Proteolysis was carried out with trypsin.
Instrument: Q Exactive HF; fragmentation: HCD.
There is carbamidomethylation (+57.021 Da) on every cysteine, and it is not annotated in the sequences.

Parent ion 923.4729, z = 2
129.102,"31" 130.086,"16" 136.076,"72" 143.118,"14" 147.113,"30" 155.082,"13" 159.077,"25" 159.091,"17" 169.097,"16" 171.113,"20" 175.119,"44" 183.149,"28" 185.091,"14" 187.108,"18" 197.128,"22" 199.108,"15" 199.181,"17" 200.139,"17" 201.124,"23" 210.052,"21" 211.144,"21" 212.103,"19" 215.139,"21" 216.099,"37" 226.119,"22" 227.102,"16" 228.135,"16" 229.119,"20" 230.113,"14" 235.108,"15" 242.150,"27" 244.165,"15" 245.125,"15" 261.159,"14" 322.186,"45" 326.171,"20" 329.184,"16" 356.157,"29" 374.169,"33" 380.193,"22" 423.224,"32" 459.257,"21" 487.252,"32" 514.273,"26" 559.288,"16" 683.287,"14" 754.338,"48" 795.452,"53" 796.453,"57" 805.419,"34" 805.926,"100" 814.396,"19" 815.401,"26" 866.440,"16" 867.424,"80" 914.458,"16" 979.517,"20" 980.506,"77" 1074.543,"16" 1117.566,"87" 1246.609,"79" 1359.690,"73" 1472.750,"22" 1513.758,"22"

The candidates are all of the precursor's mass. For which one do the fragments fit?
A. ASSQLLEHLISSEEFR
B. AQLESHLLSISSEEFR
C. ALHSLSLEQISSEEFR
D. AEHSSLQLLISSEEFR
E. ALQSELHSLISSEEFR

Candidate A.

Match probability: 99%
Matched peaks: b(2) (159.08), y(1) (175.12), y(2) (322.19), internal-SQL (329.18), b(4)-H2O (356.16), b(4) (374.17), internal-LEH (380.19), a(5) (459.26), b(5) (487.25), y(9)^2 (559.29), y(6) (754.34), b(8) (866.44), y(7) (867.42), precursor-H2O^2 (914.46), b(9) (979.52), y(8) (980.51), y(9) (1117.57), y(10) (1246.61), y(11) (1359.69)